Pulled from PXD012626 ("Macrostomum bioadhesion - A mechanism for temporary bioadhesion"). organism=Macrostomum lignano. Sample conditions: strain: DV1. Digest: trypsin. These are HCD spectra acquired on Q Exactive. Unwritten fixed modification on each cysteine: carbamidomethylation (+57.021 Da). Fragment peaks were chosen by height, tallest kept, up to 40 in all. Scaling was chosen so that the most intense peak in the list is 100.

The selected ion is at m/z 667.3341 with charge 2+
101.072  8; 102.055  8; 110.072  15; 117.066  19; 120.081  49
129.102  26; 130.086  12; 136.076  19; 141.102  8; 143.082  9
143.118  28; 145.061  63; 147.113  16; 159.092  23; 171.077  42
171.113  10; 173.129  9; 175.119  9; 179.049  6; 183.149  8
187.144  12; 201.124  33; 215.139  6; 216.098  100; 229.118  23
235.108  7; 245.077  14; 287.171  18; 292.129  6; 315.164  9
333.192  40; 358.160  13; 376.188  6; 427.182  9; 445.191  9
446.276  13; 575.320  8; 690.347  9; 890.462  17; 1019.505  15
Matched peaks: 147.113 [y1] | 333.192 [y2] | 446.276 [y3] | 575.320 [y4] | 690.347 [y5] | 890.462 [y7] | 1019.505 [y8] | 145.061 [b2] | 216.098 [b3] | 315.164 [b4] | 129.102 [y1-H2O] | 130.086 [y1-NH3] | 117.066 [a2] | 287.171 [a4] | 143.118 [internal-AV-CO] | 171.113 [internal-AV] | 173.129 [internal-SL-CO] | 201.124 [internal-SL] | 229.118 [internal-VE] | 245.077 [internal-DE] | 358.160 [internal-LDE] | 445.191 [internal-ESLD] | 102.055 [imm(E)] | 159.092 [imm(W)]
Match: SGAVESLDELWK
Reliability: 99%
Modified residues: none; Calculated mass: 1332.6561 Da; Explained intensity: 71%; Backbone bonds with an ion: 9 of 11; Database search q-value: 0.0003; Residues the ladder does not order: S1-G2, S6-L7